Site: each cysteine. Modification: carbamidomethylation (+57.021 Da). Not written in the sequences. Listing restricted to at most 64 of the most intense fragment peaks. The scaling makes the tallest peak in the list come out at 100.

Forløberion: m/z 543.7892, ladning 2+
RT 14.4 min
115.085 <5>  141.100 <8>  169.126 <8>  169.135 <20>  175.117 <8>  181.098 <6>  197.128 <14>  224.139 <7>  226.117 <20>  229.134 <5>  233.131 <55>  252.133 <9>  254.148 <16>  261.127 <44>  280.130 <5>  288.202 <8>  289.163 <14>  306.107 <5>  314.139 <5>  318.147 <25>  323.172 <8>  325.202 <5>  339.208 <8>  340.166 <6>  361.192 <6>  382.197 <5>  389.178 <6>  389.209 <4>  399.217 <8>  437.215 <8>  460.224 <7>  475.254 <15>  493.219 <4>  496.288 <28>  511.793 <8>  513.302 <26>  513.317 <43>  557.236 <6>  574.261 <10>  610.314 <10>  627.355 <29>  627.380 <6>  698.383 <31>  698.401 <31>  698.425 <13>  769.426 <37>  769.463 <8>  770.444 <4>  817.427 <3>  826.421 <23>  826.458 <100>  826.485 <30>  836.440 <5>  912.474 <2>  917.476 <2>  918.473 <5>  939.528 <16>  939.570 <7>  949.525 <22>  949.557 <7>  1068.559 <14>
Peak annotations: 175.117 [y1], 288.202 [y2], 513.317 [y4], 627.355 [y5], 698.401 [y6], 769.426 [y7], 826.458 [y8], 939.528 [y9], 261.127 [b2], 318.147 [b3], 389.178 [b4], 460.224 [b5], 574.261 [b6], 912.474 [b9], 496.288 [y4-17], 197.128 [b2-64], 254.148 [b3-64], 557.236 [b6-17], 233.131 [a2], 361.192 [a4], 226.117 [int(PQ)]
Rank 1: M(+15.99)LGAANPQLR
Probability correct: 0.99
Mods: oxidation on M1
Molecular formula: C45H79N15O14S
Monoisotopic mass: 1085.5652 Da
Intensity explained: 56%
Backbone bonds with an ion: 8 of 9
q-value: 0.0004

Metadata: Conditions of this sample: organism: Mycobacterium bovis BCG; medium: Sauton medium; extract: SDS-PAGE gel band, in-gel trypsin digest. The protein sample was treated with trypsin for digestion. The experiment used TripleTOF 5600 as its mass spectrometer.